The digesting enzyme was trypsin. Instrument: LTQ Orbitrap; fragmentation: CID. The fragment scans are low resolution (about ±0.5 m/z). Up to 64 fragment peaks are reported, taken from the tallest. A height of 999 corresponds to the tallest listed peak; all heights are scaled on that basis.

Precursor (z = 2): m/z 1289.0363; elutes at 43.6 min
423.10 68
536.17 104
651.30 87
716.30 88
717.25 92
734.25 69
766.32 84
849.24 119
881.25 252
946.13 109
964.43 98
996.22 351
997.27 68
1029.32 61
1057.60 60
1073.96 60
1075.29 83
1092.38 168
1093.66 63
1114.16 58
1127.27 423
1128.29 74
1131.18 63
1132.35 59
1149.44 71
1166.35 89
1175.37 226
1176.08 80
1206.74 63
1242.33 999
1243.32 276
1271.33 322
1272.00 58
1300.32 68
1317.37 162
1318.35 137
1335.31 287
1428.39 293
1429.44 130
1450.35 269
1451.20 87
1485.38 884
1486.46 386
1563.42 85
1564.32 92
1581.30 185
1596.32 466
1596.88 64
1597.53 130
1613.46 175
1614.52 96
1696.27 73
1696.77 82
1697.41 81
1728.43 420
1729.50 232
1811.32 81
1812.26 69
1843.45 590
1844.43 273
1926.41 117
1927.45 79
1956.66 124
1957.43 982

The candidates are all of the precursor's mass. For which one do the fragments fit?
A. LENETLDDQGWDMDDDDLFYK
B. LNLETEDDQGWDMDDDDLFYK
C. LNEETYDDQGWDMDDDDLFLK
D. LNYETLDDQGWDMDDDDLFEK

Best fit: D

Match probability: 0.99
Identified fragments:
  423.10 y3
  536.17 y4
  651.30 y5
  716.30 b6-H2O
  717.25 b6-NH3
  734.25 b6
  766.32 y6
  849.24 b7
  881.25 y7
  946.13 b8-H2O
  964.43 b8
  996.22 y8
  997.27 y8 M+1
  1029.32 y17++
  1075.29 b9-NH3
  1092.38 b9
  1093.66 y18++
  1127.27 y9
  1128.29 y9 M+1
  1131.18 b10-H2O
  1149.44 b10
  1166.35 y19-H2O++
  1175.37 y19++
  1242.33 y10
  1243.32 y10 M+1
  1317.37 b11-H2O
  1335.31 b11
  1428.39 y11
  1429.44 y11 M+1
  1450.35 b12
  1451.20 b12 M+1
  1485.38 y12
  1486.46 y12 M+1
  1563.42 b13-H2O
  1613.46 y13
  1614.52 y13 M+1
  1728.43 y14
  1729.50 y14 M+1
  1843.45 y15
  1844.43 y15 M+1
  1926.41 b16
  1927.45 b16 M+1
  1956.66 y16